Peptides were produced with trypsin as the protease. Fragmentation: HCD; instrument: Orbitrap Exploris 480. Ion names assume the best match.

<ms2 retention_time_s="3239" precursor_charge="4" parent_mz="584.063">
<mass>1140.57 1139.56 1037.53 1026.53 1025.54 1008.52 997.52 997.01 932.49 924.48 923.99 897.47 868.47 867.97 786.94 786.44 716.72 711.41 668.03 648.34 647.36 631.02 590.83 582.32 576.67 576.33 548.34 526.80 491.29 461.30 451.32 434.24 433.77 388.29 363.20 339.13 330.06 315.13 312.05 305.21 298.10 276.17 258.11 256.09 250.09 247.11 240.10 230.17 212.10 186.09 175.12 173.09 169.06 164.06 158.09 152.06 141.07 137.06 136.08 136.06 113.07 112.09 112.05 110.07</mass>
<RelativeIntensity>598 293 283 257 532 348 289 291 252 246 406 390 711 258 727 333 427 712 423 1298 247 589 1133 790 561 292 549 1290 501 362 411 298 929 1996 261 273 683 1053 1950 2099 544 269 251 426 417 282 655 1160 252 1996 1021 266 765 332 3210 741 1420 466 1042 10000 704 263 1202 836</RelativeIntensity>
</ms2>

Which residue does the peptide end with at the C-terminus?
Arginine, written R.

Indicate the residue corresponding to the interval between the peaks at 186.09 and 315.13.
A difference of 129.04 is observed; it matches glutamate (E), residue mass 129.04.

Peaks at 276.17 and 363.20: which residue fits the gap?
For a gap of 87.03, the match is serine (S), with residue mass 87.03.

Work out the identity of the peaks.
immonium R-NH3 at 112.09, immonium Y at 136.08, a2 at 158.09, b2-NH3 at 169.06, y1 at 175.12, b2 at 186.09, y2 at 276.17, b3-NH3 at 298.10, tag ion at 305.21, b3 at 315.13, y3 at 363.20, y5++ at 433.77, y4 at 434.24, y6++ at 491.29, y7++ at 526.80, y10+++ at 576.67, y8-NH3++ at 582.32, y8++ at 590.83, y11+++ at 631.02, y9++ at 648.34, y13+++ at 716.72

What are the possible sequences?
{"NAEQYK(+304.21)DQADK(+304.21)ASTR": "confident"}

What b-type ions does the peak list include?
b2 and b3.

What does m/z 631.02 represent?
The ion y11+++ accounts for m/z 631.02: the last 11 residues (YKDQADKASTR), charge 3+.

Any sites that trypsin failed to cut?
Total missed: 2 (after K6 and K11).